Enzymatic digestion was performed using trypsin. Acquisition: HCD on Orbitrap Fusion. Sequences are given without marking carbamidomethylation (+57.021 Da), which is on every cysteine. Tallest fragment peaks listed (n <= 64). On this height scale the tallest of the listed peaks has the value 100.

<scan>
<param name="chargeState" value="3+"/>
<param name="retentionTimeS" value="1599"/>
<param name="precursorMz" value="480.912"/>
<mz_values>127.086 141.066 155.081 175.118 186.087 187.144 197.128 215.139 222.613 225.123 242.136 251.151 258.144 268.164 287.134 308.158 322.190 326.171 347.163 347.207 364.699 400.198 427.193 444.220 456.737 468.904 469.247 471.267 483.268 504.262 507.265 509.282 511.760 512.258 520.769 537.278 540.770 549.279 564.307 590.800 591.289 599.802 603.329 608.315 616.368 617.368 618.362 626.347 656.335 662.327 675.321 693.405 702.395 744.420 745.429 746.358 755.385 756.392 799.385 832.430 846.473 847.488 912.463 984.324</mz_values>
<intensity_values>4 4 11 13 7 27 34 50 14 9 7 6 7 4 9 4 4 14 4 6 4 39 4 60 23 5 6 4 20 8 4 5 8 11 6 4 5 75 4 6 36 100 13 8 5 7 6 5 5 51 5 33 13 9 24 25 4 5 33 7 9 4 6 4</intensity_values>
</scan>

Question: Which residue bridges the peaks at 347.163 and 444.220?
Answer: Here the gap is 97.057, a match for proline (P) with its residue mass of 97.053.

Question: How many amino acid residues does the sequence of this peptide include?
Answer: Its length is 13 residues.

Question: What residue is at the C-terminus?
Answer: Arginine [R].

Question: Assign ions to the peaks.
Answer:
mz,ion
175.118,y1 +R
347.163,y3 +GD
444.220,y4 +P
222.613,y4++
591.289,y5 +F
662.327,y6 +A
799.385,y7 +H
400.198,y7++
912.463,y8 +L
456.737,y8++
520.769,y9++ +Q
549.279,y10++ +G
599.802,y11++ +T
656.335,y12++ +L
427.193,y4-NH3
511.760,y9-H2O++
512.258,y9-NH3++
540.770,y10-NH3++
590.800,y11-H2O++
225.123,b2-H2O
326.171,b3-H2O
832.430,b8-H2O
215.139,a2
127.086,int PG-CO
155.081,int PG
186.087,int GQ
251.151,int LH
287.134,int TGQ
322.190,int LHA

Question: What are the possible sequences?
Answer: {"ELTGQLHAFPGDR": 0.99}

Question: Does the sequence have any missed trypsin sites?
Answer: The peptide contains none.

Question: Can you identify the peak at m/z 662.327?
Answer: That peak, m/z 662.327, is y6: the last 6 residues (AFPGDR), charge 1+.